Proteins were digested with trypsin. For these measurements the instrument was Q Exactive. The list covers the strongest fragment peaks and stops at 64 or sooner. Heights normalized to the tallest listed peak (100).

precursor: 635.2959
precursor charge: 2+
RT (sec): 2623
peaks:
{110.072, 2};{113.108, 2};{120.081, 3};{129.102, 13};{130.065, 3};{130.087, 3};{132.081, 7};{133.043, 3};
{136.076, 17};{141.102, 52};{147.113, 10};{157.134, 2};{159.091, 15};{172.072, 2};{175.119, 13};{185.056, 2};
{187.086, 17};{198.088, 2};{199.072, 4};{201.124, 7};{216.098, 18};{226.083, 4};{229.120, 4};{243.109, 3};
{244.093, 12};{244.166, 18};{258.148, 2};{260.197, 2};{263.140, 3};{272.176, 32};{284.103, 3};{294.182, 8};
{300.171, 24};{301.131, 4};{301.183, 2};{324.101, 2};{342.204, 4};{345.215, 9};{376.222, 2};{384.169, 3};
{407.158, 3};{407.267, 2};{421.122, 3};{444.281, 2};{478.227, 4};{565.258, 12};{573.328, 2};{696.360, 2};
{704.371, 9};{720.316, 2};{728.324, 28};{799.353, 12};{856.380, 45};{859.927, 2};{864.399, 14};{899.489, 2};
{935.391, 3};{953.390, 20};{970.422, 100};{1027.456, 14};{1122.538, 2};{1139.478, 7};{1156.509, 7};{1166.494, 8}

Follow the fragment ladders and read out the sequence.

Precursor neutral mass is 1268.577 Da (m/z 635.2959, charge state 2+).

y series, read from the C-terminus, starting from water plus a proton (19.018):
y1 175.119: +156.101 = R
y 478.227: +303.108 = an unread stretch
y 565.258: +87.031 = S
y 728.324: +163.066 = Y
y 799.353: +71.029 = A
y 856.380: +57.027 = G
y 970.422: +114.042 = N
y 1156.509: +186.087 = W
Gap from the last y ion to MH+: 113.08 = L/I

Reading, N- to C-terminus: LWNGAYS[303.108 Da]R (unresolved stretches are given as masses). Leu and Ile weigh the same, so both are written L.

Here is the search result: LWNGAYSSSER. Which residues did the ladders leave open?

The gap of 303.108 is SSE, calculated 303.107.
Total: 1268.579 Da calculated, 1268.577 Da from the precursor.

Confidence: firm
Marked peaks: {"Imm-Y": 136.076, "Imm-W": 159.091, "int NG": 172.072, "y1": 175.119, "int NGA": 243.109, "a2": 272.176, "b2": 300.171, "int WN": 301.131, "y4": 478.227, "y5": 565.258, "y6": 728.324, "y7": 799.353, "y8": 856.380, "y9-NH3": 953.390, "y9": 970.422, "y10-NH3": 1139.478, "y10": 1156.509}
Probable co-eluting peptide: NEYC(cam)MEVTPK, charge 2, m/z 635.78; its peaks: y1 147.113, b2 244.093, y2 244.166, y3 345.215, b3 407.158, y4 444.281, y5 573.328, y7 864.399, y8 1027.456